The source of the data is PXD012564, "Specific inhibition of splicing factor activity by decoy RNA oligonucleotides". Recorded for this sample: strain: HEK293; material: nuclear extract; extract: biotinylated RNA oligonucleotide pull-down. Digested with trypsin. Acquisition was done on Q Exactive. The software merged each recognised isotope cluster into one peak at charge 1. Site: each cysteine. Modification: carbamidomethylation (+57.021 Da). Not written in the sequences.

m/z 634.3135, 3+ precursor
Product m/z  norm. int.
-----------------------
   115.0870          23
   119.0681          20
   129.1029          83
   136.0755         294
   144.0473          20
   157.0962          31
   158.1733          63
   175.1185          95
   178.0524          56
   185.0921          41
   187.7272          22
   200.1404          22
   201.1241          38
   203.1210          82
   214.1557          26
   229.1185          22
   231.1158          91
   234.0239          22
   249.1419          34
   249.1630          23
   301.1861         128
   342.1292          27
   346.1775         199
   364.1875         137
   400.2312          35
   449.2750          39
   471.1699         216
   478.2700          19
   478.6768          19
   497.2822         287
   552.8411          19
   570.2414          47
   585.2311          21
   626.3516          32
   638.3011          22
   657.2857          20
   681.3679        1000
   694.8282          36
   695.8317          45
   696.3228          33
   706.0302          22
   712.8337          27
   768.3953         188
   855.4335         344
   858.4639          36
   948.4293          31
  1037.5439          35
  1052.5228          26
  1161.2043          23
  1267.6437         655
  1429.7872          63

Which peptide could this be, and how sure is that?
ISYIPDEEVSSPSPPQR
Confidence in the match: confident, 99%

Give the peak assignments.
136.0755: Y immonium
157.0962: int(SP-CO)
175.1185: y1
185.0921: int(SP)
201.1241: b2
229.1185: int(EV)
249.1419: y4^2
342.1292: int(PDE)
346.1775: b3-H2O
364.1875: b3
400.2312: y3
471.1699: int(PDEE)
497.2822: y4
570.2414: int(PDEEV)
681.3679: y6
712.8337: y13^2
768.3953: y7
855.4335: y8

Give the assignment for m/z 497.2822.
m/z: 497.2822 | Ion: y4 | Description: the last 4 residues (PPQR), charge 1+

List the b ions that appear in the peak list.
b2 and b3.

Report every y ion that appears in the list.
y1, y3, y4, y6, y7, y8 and y13.

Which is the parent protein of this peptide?
Insulin-like growth factor 2 mRNA-binding protein 2 (IGF2BP2, Q9Y6M1), residues 152 to 168.